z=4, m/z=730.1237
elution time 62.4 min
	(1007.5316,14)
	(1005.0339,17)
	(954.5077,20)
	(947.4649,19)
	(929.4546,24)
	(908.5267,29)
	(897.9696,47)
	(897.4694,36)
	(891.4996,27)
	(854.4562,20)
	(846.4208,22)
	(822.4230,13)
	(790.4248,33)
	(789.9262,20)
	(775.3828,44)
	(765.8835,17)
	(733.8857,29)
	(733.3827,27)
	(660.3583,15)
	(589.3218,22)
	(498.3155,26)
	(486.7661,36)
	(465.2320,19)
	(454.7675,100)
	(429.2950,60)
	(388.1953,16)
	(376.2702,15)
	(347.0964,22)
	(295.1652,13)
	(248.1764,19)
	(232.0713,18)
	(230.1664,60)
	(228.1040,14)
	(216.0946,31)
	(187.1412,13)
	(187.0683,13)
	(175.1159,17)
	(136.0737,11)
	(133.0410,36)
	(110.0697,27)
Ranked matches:
* K[TMT6plex]AC[Carbamidomethyl]ADATLSQITNNIDPVGRIQM[Oxidation]R (confidence 0.85)
Mods: a TMT 6/10/11-plex tag on K1, carbamidomethylation on C3 and oxidation on M23
Elemental formula: C118[13C]4H210N37[15N]O40S2
Theoretical neutral mass: 2916.5113 Da
Backbone bonds with an ion: 8 of 23
From protein: Guanine nucleotide-binding protein G(I)/G(S)/G(T) subunit beta-1 (Gnb1, P62874)
Location: 23-46
Species: Mus musculus
Order not fixed by the main ion series: K1-A2, L8-D16, P17-M23
Peaks accounted for:
	(1007.5316,14) ?
	(1005.0339,17) ?
	(954.5077,20) ?
	(947.4649,19) b7
	(929.4546,24) b7-H2O
	(908.5267,29) y8-CH4SO
	(897.9696,47) ?
	(897.4694,36) ?
	(891.4996,27) ?
	(854.4562,20) ?
	(846.4208,22) b6
	(822.4230,13) ?
	(790.4248,33) ?
	(789.9262,20) ?
	(775.3828,44) b5
	(765.8835,17) ?
	(733.8857,29) ?
	(733.3827,27) ?
	(660.3583,15) b4
	(589.3218,22) b3
	(498.3155,26) ?
	(486.7661,36) y8 2+
	(465.2320,19) b7-H2O 2+
	(454.7675,100) y8-CH4SO 2+
	(429.2950,60) b2
	(388.1953,16) b5 2+
	(376.2702,15) ?
	(347.0964,22) C[Carbamidomethyl]AD internal
	(295.1652,13) b3 2+
	(248.1764,19) ?
	(232.0713,18) ?
	(230.1664,60) cleaved tag
	(228.1040,14) ?
	(216.0946,31) ?
	(187.1412,13) ?
	(187.0683,13) ?
	(175.1159,17) y1
	(136.0737,11) ?
	(133.0410,36) imm. C(cam)
	(110.0697,27) ?

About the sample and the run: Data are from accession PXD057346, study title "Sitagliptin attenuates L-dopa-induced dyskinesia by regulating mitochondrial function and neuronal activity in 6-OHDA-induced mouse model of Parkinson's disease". The analysed material came from Mus musculus. The sample: run type: fraction series; material: striatum; mixed conditions: vehicle + L-dopa and sitagliptin + L-dopa; fraction: fraction 05. The proteins had been digested by trypsin. Acquired on Orbitrap Exploris 240 with HCD.